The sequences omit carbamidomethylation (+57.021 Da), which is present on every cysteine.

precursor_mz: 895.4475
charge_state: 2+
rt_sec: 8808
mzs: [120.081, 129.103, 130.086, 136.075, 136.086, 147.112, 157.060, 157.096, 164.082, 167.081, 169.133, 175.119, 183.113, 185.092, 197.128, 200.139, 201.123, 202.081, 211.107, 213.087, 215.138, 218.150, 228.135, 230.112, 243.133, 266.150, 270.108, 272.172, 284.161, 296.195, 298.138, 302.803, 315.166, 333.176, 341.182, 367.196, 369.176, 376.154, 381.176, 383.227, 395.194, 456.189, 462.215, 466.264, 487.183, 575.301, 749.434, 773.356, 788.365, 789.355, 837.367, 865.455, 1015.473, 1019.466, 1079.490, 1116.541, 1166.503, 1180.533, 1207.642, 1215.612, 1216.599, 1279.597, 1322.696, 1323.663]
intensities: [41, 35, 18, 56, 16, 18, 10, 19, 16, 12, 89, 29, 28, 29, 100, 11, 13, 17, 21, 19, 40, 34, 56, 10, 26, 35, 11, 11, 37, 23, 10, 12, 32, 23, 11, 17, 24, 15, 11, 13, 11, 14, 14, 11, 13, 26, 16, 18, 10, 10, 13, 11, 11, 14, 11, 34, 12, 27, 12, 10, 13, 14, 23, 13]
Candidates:
#1 LNSPVVTELM(+15.99)DLEDAK (prob. 99%)
Mods: oxidation on M10; Molecular formula: C76H128N18O29S; Monoisotopic mass: 1788.8815 Da; Matched intensity: 39%; Bonds covered: 11 of 15; Protein match: Alanine--tRNA ligase (alaS, B4EUV7); Residues the ladder does not order: L1-N2, P4-V5, E8-L9, M10-D11
Interpreted peaks:
  129.103 y1-H2O
  130.086 y1-NH3
  147.112 y1
  200.139 a2
  201.123 y2-NH3
  211.107 b2-NH3
  218.150 y2
  228.135 b2
  266.150 internal SPV-H2O
  284.161 internal SPV
  296.195 internal PVV
  298.138 b3-NH3
  315.166 b3
  333.176 y3
  376.154 internal LM(+15.99)D
  383.227 internal SPVV
  395.194 b4-NH3
  462.215 y4
  575.301 y5
  837.367 y7
  1079.490 y9
  1116.541 y10-CH4SO
  1180.533 y10
  1215.612 b11
  1279.597 y11

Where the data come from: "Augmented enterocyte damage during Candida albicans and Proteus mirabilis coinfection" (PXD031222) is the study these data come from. Species in the dataset: Candida albicans and Proteus mirabilis HI4320. Experimental condition: strain: HI4320; medium: KBM cell culture medium; treatment: none (unconditioned medium); time: 5 h. Proteins were subjected to digestion with trypsin. The instrument in this experiment was Q Exactive HF.